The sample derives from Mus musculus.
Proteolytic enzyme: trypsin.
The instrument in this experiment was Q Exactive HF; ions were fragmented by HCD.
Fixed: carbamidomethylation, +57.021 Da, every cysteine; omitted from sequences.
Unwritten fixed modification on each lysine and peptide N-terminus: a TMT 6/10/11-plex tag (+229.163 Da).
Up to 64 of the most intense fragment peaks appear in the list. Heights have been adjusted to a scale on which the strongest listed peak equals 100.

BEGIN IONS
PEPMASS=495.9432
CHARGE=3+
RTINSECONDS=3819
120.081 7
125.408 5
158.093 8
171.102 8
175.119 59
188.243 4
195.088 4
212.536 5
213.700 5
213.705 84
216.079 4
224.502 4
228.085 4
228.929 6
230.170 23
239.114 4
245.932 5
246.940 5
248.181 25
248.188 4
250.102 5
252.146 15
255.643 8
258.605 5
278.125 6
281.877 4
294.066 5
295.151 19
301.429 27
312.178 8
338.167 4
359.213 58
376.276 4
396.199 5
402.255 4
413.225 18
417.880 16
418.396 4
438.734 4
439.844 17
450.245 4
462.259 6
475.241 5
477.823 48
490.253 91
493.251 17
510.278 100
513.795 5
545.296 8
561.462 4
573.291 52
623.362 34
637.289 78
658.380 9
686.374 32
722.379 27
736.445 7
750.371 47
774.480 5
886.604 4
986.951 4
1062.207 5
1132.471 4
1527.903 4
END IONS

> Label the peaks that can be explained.
158.093 is y1-NH3, 175.119 is y1, 230.170 is intact tag, 239.114 is int. TH, 255.643 is y4^2, 295.151 is y2-NH3, 312.178 is y2, 359.213 is b1, 396.199 is y3-NH3, 413.225 is y3, 462.259 is a2, 490.253 is b2, 493.251 is y4-NH3, 510.278 is y4, 573.291 is b3-CH4SO, 623.362 is y5, 637.289 is b3, 686.374 is b4-CH4SO, 722.379 is a4, 736.445 is y6, 750.371 is b4

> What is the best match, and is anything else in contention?
EMM(+15.99)LLLPTHR
Estimated confidence: 99%

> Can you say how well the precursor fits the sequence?
With a calculated m/z of 495.9422, the error comes to +2.1 ppm.

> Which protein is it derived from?
Dedicator of cytokinesis protein 3 (Dock3, Q8CIQ7), residues 1775 to 1784.

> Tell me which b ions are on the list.
b1, b2, b3 and b4.